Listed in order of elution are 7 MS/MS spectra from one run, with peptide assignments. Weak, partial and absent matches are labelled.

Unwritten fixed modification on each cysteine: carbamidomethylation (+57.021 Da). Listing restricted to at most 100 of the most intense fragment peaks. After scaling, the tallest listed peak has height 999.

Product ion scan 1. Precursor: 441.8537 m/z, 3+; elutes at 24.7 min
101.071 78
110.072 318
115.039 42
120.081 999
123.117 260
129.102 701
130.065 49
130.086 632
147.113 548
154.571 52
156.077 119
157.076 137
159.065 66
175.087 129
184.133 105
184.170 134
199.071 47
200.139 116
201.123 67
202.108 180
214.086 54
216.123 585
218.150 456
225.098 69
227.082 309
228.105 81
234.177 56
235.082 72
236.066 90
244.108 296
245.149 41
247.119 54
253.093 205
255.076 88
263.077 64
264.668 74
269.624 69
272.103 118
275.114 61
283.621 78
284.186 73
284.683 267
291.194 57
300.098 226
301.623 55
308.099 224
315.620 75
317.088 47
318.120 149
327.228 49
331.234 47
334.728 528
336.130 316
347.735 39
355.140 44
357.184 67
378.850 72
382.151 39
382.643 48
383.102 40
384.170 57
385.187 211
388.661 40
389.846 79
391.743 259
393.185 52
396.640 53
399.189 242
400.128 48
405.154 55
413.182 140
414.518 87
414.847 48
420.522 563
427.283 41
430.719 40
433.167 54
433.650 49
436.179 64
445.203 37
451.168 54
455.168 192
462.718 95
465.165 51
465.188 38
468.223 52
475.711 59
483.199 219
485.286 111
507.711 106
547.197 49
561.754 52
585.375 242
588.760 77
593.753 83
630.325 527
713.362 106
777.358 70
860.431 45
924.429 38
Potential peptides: unidentified

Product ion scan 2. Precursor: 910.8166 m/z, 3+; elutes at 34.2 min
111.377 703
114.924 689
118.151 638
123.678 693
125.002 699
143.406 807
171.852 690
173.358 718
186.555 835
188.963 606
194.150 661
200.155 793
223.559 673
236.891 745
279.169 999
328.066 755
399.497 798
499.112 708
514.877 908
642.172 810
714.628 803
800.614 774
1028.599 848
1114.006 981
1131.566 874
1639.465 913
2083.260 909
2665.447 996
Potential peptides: none found

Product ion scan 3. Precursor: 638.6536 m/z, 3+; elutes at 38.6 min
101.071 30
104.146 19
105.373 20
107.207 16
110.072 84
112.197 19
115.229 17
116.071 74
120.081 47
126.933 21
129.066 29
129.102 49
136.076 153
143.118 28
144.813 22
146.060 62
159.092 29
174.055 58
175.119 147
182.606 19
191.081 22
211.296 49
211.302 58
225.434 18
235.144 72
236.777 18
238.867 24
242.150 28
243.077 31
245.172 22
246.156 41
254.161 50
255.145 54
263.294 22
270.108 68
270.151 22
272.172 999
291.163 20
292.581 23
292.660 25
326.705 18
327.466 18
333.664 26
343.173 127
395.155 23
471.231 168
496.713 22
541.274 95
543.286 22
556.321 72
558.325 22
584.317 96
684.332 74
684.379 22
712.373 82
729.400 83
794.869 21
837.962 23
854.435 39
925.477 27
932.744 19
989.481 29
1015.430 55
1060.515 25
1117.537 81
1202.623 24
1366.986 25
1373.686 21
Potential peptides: {"AAGGNTTSGSKGQNAPKDPR": 0.35}
Annotation: y1 +R at 175.119 | y2 +P at 272.172 | y8 at 925.477 | b12 at 989.481 | b13 +Q at 1117.537 | y2-H2O at 254.161 | y2-NH3 at 255.145 | Q immonium at 101.071

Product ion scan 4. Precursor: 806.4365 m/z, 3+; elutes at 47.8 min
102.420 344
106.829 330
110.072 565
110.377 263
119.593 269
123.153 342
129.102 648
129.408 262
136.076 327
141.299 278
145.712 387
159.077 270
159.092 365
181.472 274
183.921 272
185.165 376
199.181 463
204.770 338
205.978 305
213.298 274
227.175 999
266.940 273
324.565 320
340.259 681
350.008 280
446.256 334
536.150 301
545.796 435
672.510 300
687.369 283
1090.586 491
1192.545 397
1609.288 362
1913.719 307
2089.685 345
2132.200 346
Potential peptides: {"LLIVVTSTQGEGEPPEEAVALHK": 0.60}
Annotation: y10 at 1090.586 | y10²⁺ at 545.796 | b2 +LL at 227.175 | b3 +I at 340.259 | y1-H2O at 129.102 | a2 at 199.181 | H immonium at 110.072

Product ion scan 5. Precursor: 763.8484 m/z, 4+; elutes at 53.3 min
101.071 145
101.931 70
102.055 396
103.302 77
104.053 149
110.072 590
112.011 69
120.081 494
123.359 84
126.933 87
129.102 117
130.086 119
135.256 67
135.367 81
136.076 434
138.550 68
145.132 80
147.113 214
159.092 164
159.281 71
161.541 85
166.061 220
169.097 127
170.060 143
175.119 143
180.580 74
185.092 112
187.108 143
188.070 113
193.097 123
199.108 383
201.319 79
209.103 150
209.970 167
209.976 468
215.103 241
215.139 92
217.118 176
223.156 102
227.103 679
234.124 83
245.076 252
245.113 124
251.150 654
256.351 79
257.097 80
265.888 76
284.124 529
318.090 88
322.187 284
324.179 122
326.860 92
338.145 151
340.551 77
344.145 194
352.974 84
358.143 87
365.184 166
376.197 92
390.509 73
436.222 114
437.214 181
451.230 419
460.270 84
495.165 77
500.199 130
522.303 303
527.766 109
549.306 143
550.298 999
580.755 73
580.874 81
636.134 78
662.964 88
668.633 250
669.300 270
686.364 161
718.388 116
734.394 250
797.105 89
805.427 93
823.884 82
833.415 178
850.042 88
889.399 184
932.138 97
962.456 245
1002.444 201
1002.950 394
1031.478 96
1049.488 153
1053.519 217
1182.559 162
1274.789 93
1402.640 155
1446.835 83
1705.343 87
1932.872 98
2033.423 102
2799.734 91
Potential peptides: no reliable match

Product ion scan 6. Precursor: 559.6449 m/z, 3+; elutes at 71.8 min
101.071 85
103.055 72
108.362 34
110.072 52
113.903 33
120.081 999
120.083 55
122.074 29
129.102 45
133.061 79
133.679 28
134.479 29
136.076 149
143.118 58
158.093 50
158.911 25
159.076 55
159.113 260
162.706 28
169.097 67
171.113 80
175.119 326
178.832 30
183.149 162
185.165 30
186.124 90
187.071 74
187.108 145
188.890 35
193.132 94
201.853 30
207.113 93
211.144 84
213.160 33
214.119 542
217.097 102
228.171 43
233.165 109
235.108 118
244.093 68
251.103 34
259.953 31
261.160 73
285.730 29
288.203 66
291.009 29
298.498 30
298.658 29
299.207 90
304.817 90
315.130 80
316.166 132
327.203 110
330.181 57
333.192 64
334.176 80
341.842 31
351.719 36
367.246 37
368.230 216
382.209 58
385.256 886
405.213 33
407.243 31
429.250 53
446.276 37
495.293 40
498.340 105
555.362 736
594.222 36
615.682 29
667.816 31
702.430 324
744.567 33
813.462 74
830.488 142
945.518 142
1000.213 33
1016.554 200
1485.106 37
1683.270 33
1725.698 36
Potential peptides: unknown

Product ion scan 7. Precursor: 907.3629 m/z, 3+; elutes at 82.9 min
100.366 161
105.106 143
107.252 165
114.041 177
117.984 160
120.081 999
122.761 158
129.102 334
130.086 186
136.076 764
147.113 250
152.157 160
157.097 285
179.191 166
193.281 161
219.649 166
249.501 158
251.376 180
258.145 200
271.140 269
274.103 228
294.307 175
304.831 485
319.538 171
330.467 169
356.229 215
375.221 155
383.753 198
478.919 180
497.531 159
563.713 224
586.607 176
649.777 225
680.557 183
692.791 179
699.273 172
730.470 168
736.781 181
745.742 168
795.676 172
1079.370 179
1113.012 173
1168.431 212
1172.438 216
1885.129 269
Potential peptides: unassigned

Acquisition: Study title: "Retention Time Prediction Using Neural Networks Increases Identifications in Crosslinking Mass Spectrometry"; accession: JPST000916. The biological material was derived from Escherichia coli. Digestion enzyme: trypsin. Spectra were acquired on Q Exactive.